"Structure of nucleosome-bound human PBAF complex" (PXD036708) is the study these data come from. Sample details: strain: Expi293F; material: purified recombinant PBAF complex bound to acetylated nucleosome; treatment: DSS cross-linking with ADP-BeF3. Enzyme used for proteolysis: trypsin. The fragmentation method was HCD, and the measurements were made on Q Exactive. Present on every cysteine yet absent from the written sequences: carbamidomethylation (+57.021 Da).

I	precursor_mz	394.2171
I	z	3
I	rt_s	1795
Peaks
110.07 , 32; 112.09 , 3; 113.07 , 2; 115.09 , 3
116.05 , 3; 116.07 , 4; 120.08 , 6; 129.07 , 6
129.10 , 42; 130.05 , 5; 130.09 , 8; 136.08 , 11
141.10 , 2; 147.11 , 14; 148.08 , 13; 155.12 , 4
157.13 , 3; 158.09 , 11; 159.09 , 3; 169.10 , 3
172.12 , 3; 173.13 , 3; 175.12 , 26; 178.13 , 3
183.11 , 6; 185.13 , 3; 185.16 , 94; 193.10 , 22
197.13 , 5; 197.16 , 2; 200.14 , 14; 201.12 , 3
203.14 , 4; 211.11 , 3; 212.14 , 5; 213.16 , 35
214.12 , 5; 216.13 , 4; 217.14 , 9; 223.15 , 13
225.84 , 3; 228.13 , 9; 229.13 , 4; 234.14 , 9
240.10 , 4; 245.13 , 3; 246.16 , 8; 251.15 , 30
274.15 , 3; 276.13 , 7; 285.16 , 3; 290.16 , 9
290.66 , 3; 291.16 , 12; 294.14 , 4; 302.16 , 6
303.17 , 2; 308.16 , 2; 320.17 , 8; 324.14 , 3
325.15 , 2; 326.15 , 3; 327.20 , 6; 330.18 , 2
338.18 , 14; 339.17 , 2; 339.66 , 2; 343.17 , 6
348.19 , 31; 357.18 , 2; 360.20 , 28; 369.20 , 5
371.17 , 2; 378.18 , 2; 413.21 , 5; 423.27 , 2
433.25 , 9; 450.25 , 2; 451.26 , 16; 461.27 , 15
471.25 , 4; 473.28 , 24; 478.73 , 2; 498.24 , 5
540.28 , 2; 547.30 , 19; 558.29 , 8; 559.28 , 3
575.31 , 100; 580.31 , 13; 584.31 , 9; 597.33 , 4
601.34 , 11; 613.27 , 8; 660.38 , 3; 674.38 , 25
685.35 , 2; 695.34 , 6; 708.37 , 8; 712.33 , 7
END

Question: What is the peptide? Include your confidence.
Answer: HLSIEQLNAR (prob. 0.99)

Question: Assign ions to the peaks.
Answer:
110.07	immonium H
112.09	immonium R-NH3
158.09	y(1)-NH3+
175.12	y(1)+
223.15	a(2)+
229.13	y(2)-NH3+
246.16	y(2)+
251.15	b(2)+
290.66	b(5)++
320.17	b(3)-H2O+
338.18	b(3)+
343.17	y(3)-NH3+
357.18	y(6)-NH3++
360.20	y(3)+
423.27	a(4)+
433.25	b(4)-H2O+
451.26	b(4)+
473.28	y(4)+
580.31	b(5)+
584.31	y(5)-NH3+
601.34	y(5)+
708.37	b(6)+

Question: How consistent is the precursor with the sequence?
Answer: Using the theoretical m/z of 394.2193, one obtains an error of -5.5 ppm.